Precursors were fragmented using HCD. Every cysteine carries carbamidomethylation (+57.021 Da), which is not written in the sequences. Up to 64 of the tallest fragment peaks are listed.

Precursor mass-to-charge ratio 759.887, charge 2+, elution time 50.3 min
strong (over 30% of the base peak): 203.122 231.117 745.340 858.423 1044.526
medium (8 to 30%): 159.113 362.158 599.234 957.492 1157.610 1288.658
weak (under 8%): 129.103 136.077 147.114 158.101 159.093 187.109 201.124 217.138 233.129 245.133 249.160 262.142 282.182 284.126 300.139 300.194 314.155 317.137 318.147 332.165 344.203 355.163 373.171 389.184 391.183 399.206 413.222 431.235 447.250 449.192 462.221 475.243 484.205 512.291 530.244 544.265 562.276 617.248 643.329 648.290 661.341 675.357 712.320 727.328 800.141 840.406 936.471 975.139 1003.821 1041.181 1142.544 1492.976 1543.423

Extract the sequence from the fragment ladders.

With a charge of 2+, the precursor at m/z 759.887 amounts to 1517.759 Da as a neutral molecule.

From the C-terminus, the y series, with water plus one proton (19.018) as its origin:
y1 147.114: +128.096 = K
y2 262.142: +115.028 = D
y3 391.183: +129.041 = E
y4 462.221: +71.038 = A
y? 648.290: +186.069 = perhaps W, or A + D, or E + G (order unknown)
y? 745.340: +97.050 = P
y? 858.423: +113.083 = L/I
y? 957.492: +99.069 = V
y? 1044.526: +87.034 = S
y? 1157.610: +113.084 = L/I
y? 1288.658: +131.048 = M
Difference between MH+ and the last y ion: 230.11 = perhaps E + T, or M + V (order unknown)

From the N-terminus, the b series, with one proton (1.007) as its origin:
b2 231.117: +230.110 = perhaps E + T, or M + V (order unknown)
b3 362.158: +131.041 = M
b4 475.243: +113.085 = L/I
b5 562.276: +87.033 = S
b6 661.341: +99.065 = V

Reading, N- to C-terminus: [230.110 Da]MLSVLP[186.069 Da]AEDK (unresolved stretches are given as masses). Leu and Ile weigh the same, so both are written L.

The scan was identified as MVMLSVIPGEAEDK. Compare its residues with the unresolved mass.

230.110 = MV (calculated 230.109)
186.069 = GE (calculated 186.064)
Total: 1517.747 Da calculated, 1517.759 Da from the precursor.

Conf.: 0.99
Annotation: y1 +K at 147.114 | y2 +D at 262.142 | y3 +E at 391.183 | y4 +A at 462.221 | y6 +GE at 648.290 | y7 +P at 745.340 | y7^2 at 373.171 | y8 +I at 858.423 | y9 +V at 957.492 | y10 +S at 1044.526 | y11 +L at 1157.610 | y12 +M at 1288.658 | b2 +MV at 231.117 | b3 +M at 362.158 | b4 +L at 475.243 | b5 +S at 562.276 | b6 +V at 661.341 | y1-18 at 129.103 | y7-18 at 727.328 | y8-18 at 840.406 | b5-18 at 544.265 | b6-18 at 643.329 | a2 at 203.122 | a4 at 447.250 | internal SV-28 at 159.113 | internal SV at 187.109 | internal LS at 201.124 | internal ML-28 at 217.138 | internal ML at 245.133 | internal LSV-18 at 282.182 | internal PGE at 284.126 | internal LSV at 300.194 | internal MLS-18 at 314.155 | internal MLS at 332.165 | internal VML at 344.203 | internal PGEA at 355.163 | internal VMLS at 431.235 | internal PGEAE at 484.205 | internal PGEAED at 599.234